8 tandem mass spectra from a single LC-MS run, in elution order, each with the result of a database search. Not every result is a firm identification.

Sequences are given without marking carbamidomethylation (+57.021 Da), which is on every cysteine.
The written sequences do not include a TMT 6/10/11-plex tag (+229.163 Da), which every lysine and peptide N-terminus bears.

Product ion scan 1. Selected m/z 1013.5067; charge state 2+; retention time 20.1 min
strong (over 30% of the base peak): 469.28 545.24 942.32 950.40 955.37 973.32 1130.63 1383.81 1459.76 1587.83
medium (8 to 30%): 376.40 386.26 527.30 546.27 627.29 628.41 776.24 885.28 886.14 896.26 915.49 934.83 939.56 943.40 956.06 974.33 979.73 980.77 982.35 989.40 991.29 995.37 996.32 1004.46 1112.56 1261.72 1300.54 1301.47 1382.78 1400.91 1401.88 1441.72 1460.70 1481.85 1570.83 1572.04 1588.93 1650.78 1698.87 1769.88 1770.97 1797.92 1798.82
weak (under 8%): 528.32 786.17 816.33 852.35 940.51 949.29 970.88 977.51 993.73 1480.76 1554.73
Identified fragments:
mz,ion
376.40,y1+ +K
776.24,y5+
1130.63,y8+ +PQE
1261.72,y9+ +M
1459.76,y11+ +PT
386.26,b1+ +R
896.26,b5+
993.73,b6+ +P
1650.78,b12+
1112.56,y8-H2O+
1441.72,y11-H2O+
469.28,b2-H3PO4+
1004.46,prec-H2O++
1460.70,y11+ isotope
Possible peptides:
#1 RT[Phospho]PTMPQEEAAEK (prob. 0.90)
#2 RTPT[Phospho]MPQEEAAEK (prob. 0.05)
Taxon: Homo sapiens
Order taken from the database: P3-T4, Q7-E8, E9-E12

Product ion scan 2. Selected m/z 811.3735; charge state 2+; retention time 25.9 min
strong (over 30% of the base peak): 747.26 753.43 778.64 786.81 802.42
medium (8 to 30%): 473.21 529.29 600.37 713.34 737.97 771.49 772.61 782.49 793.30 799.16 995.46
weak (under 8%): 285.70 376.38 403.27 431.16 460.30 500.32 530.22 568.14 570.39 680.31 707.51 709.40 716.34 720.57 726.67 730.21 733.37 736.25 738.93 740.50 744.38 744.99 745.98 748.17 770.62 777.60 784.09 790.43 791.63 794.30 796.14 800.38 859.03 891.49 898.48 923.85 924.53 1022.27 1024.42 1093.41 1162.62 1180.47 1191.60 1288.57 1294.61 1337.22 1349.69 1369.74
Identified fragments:
mz,ion
680.31,y6+
1024.42,y9+ +SEQ
431.16,b2+ +NS
790.43,y7-H2O+
1093.41,y10-H3PO4+
1180.47,y11-H3PO4+
500.32,b3-H3PO4+
716.34,b5-H3PO4+
1349.69,b11-H3PO4+
570.39,a3+
802.42,prec-H2O++
Possible peptides:
#1 NSS[Phospho]SEQLFSSAR (prob. 0.75)
#2 NS[Phospho]SSEQLFSSAR (prob. 0.05)
Taxon: Homo sapiens

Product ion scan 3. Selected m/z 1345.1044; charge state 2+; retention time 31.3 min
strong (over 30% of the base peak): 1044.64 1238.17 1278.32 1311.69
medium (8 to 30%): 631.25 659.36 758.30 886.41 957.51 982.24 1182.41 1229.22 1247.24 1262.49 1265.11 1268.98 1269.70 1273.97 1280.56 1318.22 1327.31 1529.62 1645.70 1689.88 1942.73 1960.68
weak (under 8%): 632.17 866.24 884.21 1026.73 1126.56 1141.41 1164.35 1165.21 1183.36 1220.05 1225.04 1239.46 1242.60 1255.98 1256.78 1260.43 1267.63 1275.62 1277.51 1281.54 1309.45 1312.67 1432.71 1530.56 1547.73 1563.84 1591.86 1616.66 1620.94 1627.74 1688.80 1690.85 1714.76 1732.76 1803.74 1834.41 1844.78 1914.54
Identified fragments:
mz,ion
631.25,y6+
982.24,y9+ +PSS[Phospho]
1126.56,y11+ +GS
1280.56,y13+ +PG
1645.70,y16+ +PTS[Phospho]
1732.76,y17+ +S
1803.74,y18+ +A
659.36,b5+
758.30,b6+ +V
886.41,b7+ +Q
957.51,b8+ +A
1044.64,b9+ +S
1141.41,b10+ +P
1242.60,b11+ +T
1563.84,b14+ +S[Phospho]PG
1620.94,b15+ +G
884.21,y9-H3PO4+
1182.41,y13-H3PO4+
1262.49,y13-H2O+
1547.73,y16-H3PO4+
1627.74,y16-H2O+
1714.76,y17-H2O+
1914.54,y19-NH3+
1311.69,b12-H3PO4+
1689.88,b16-H2O+
1960.68,b19-H3PO4+
632.17,y6+ isotope
1281.54,y13+ isotope
1312.67,b12-H3PO4+ isotope
Possible peptides:
#1 ALSSAVQASPTS[Phospho]PGGSPSS[Phospho]PSSGQR (prob. 0.75)
#2 ALSSAVQASPTS[Phospho]PGGS[Phospho]PSSPSSGQR (prob. 0.10)
#3 ALSSAVQASPTS[Phospho]PGGSPS[Phospho]SPSSGQR (prob. 0.10)
Taxon: Homo sapiens

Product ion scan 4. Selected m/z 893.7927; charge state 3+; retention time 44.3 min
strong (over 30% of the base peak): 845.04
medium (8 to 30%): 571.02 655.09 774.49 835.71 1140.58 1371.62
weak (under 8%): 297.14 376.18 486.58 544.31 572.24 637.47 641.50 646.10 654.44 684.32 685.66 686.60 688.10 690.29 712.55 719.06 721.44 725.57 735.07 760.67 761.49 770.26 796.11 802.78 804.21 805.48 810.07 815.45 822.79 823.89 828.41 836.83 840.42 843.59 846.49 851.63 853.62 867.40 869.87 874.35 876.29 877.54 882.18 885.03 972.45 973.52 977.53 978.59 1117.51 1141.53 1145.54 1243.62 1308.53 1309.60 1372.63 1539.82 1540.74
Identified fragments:
mz,ion
804.21,y8+
972.45,y10+ +PA
1140.58,y12+ +PA
571.02,y12++
1308.53,y14+ +PA
655.09,y14++
719.06,y15++ +Q
802.78,y17++ +PA
684.32,b4+
1243.62,b9+
1371.62,b10+ +Q
1539.82,b12+ +PA
690.29,y7-NH3+
977.53,b7-H3PO4+
1145.54,b9-H3PO4+
721.44,b12-H3PO4++
805.48,b14-H3PO4++
978.59,b7-H3PO4+ isotope
1141.53,y12+ isotope
1309.60,y14+ isotope
1372.63,b10+ isotope
1540.74,b12+ isotope
Possible peptides:
#1 QQPTPLT[Phospho]PAQPAPAPAPATTTGTR (prob. 0.80)
#2 QQPT[Phospho]PLTPAQPAPAPAPATTTGTR (prob. 0.10)
Taxon: Homo sapiens

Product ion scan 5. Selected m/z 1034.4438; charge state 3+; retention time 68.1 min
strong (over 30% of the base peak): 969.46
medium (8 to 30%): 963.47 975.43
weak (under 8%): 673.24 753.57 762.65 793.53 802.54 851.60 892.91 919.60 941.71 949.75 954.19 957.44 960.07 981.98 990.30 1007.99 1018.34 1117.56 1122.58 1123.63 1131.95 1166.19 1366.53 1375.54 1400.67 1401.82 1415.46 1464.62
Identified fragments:
mz,ion
969.46,y7+
851.60,y13++
990.30,y15++ +YD
1122.58,b9+
1400.67,b11+ +YD
802.54,y13-H3PO4++
941.71,y15-H3PO4++
1415.46,b23-H3PO4++
1123.63,b9+ isotope
1401.82,b11+ isotope
Possible peptides:
#1 GPSLNPVLDYDHGSRS[Phospho]QES[Phospho]GYYDR (prob. 0.45)
#2 GPSLNPVLDYDHGS[Phospho]RSQES[Phospho]GYYDR (prob. 0.20)
#3 GPSLNPVLDYDHGS[Phospho]RS[Phospho]QESGYYDR (prob. 0.10)

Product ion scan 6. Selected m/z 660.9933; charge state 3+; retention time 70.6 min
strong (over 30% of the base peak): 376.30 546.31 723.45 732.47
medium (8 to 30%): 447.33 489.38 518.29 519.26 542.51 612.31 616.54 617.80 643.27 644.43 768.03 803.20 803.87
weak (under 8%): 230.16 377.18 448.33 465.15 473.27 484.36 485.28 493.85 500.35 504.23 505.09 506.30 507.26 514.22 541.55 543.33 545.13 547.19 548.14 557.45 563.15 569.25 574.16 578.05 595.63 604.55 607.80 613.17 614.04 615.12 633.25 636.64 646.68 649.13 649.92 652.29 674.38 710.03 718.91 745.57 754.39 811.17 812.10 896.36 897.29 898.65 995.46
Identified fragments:
mz,ion
376.30,y1+ +K
447.33,y2+ +A
518.29,y3+ +A
732.47,y5+ +TL
493.85,y7++ +SS[Phospho]
896.36,b6+
995.46,b7+ +V
768.03,b12++
803.20,b13++ +A
500.35,y3-H2O+
489.38,b7-H2O++
616.54,b9-H2O++
723.45,b11-H2O++
377.18,y1+ isotope
448.33,y2+ isotope
519.26,y3+ isotope
Possible peptides:
#1 LDSS[Phospho]PSVSS[Phospho]TLAAK (prob. 0.40)
#2 LDSS[Phospho]PSVSST[Phospho]LAAK (prob. 0.15)
#3 LDSS[Phospho]PSVS[Phospho]STLAAK (prob. 0.15)
#4 LDS[Phospho]SPSVSS[Phospho]TLAAK (prob. 0.10)

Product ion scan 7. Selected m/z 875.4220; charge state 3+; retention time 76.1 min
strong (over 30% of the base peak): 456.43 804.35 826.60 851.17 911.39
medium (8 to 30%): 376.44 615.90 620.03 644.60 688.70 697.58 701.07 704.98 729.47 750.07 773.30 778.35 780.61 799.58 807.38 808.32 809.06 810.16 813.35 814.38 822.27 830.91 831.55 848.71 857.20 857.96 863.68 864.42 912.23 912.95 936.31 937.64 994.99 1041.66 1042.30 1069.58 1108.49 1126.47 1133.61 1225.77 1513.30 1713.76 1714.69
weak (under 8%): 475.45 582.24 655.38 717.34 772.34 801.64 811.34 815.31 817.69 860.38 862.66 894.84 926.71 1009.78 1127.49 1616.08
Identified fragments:
mz,ion
717.34,y6+
911.39,y8+ +PP
456.43,y8++
1069.58,y10+ +GT
1126.47,y11+ +G
697.58,y14++ +PGL
926.71,y18++
773.30,b5+
936.31,b6+ +Y
750.07,b12++
778.35,b13++ +G
1713.76,b15+ +GT
1225.77,b22++
1133.61,b9-H3PO4+
644.60,b11-H3PO4++
701.07,b12-H3PO4++
729.47,b13-H3PO4++
857.20,b16-H3PO4++ or b15++
912.23,y8+ isotope
1127.49,y11+ isotope
1714.69,b15+ isotope
Possible peptides:
#1 DDLSLYGAS[Phospho]PGLGGTPPSQNNVR (prob. 0.90)
Taxon: Homo sapiens
Order taken from the database: D1-L5, G7-S9, P10-L12, G14-T15, S18-V22

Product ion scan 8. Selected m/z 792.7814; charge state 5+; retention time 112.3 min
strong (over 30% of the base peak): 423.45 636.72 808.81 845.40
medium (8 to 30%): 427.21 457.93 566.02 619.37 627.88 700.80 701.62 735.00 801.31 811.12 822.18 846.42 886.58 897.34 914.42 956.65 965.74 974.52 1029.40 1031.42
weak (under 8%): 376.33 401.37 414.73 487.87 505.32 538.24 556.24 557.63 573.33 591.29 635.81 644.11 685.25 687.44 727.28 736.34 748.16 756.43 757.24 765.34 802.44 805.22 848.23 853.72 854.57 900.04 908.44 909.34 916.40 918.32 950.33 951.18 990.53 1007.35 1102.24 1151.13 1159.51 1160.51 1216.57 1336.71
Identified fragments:
mz,ion
376.33,y1+ +K
505.32,y2+ +E
619.37,y3+ +N
845.40,y5+ +PE
423.45,y5++
487.87,y6++ +E
636.72,y9++ +PSL
700.80,y10++ +E
765.34,y11++ +E
822.18,y12++ +I
573.33,b3+ +ETI
801.31,b5+ +NN
914.42,b6+ +L
457.93,b6++
1029.40,b7+ +D
566.02,b8++ +T
1031.42,b16++
1159.51,b18++ +QE
897.34,b6-NH3+
886.58,y13++ or a6+
974.52,y6+ or b15++
802.44,b5+ isotope
846.42,y5+ isotope
Possible peptides:
#1 ETINNLDTS[Phospho]SSDFTILQEIEEPSLEPENEK (prob. 0.35)
#2 ETINNLDTSS[Phospho]SDFTILQEIEEPSLEPENEK (prob. 0.25)
#3 ETINNLDT[Phospho]SSSDFTILQEIEEPSLEPENEK (prob. 0.15)
#4 ETINNLDTSSS[Phospho]DFTILQEIEEPSLEPENEK (prob. 0.15)
Taxon: Homo sapiens

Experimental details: Organism(s): Homo sapiens. Conditions of this sample: strain: HEK293T; material: cells; extract: phosphopeptide enrichment (Fe-NTA); fraction: 4. For digestion, trypsin was used. Measured on Orbitrap Fusion Lumos (CID). Fragment m/z values are accurate only to about 0.5.